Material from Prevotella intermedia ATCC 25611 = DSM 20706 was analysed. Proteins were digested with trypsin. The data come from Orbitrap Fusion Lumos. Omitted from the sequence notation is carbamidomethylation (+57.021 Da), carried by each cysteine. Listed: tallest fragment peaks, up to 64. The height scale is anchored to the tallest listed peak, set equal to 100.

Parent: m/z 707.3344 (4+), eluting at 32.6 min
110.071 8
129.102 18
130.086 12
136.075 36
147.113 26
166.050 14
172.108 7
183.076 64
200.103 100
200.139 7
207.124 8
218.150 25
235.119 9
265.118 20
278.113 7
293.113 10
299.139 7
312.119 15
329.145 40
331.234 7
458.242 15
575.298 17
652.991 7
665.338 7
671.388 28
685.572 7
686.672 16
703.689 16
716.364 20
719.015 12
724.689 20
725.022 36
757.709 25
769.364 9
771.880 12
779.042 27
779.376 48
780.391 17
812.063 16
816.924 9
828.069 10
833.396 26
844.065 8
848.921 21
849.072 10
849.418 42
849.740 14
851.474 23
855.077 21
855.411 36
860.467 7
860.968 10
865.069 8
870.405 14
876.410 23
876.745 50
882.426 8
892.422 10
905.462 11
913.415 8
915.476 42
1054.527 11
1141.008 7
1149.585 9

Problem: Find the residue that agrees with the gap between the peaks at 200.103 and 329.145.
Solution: For a gap of 129.042, the match is glutamate (E), with residue mass 129.043.

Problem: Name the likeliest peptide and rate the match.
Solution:
* AQEYYNTM(ox)LHQGGPAPHPM(ox)PGWLAK (99%)

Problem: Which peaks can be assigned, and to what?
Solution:
imm. H: 110.071
y1-18: 129.102
y1-17: 130.086
imm. Y: 136.075
y1: 147.113
a2: 172.108
b2-17: 183.076
b2: 200.103
y2-18: 200.139
int. PH-28: 207.124
y2: 218.150
int. PH: 235.119
int. EY-28: 265.118
int. YN: 278.113
int. EY: 293.113
b3-17: 312.119
b3: 329.145
y3: 331.234
y8^2: 458.242
y10^2: 575.298
y18^3: 652.991
y6: 671.388
y19^3: 686.672
y14^2: 716.364
y20^3: 724.689
y20^3 13C: 725.022
y15-17^2: 771.880
y21^3: 779.042
y21^3 13C: 779.376
y15^2: 780.391
y16-64^2: 816.924
y22^3: 833.396
y16^2: 848.921
y16^2 13C: 849.418
y8-64: 851.474
y23^3: 876.410
y23^3 13C: 876.745
y17^2: 905.462
y8: 915.476
y10: 1149.585

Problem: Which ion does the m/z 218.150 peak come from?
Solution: m/z 218.150 is y2: the last 2 residues (AK), charge 1+.

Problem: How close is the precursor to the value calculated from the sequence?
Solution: The computed m/z is 707.3336; the error is therefore +1.1 ppm.